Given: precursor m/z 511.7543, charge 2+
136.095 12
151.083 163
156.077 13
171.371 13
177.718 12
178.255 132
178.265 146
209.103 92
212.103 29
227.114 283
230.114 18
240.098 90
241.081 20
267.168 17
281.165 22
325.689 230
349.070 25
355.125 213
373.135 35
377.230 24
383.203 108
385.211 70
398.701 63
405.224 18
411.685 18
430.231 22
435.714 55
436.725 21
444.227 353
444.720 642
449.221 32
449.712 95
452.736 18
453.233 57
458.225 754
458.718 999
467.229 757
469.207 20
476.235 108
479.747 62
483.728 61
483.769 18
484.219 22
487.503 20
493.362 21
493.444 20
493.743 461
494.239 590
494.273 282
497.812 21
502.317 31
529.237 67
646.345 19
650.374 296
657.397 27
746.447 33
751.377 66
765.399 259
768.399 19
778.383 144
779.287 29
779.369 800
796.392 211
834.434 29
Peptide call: QEDRPGLHA - firm, 99%
Elemental formula: C42H67N15O15; Precursor error: -0.1 ppm; Explained intensity: 61%; Backbone bonds with an ion: 5 of 8; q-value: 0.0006; From protein: Lymphocyte-specific protein 1 (LSP1, P33241); Location: 116-124; Species: Homo sapiens; Residues whose order the peaks leave open: Q1-E2, P5-L7
Fragment annotation: b8-17^2 (458.718), b7-17 (779.369), b8^2 (467.229), b8-18^2 (458.225), y6 (650.374), y2 (227.114), y5 (494.273), y7 (765.399), y6^2 (325.689), b3-18 (355.125), b7 (796.392), b7-18 (778.383), y7^2 (383.203), y2-18 (209.103), b2-18 (240.098), b4 (529.237), b7^2 (398.701), b3 (373.135), b2-17 (241.081), a7 (768.399), internal PGLH (405.224), a2 (230.114)

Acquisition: The sample comes from Homo sapiens. Experimental condition: material: brain tumor tissue; clinical group: medulloblastoma; extract: HLA class I immunoprecipitation (W6/32). Measurement was carried out with no protease digestion. Fragmentation: CID; instrument: Orbitrap Fusion Lumos.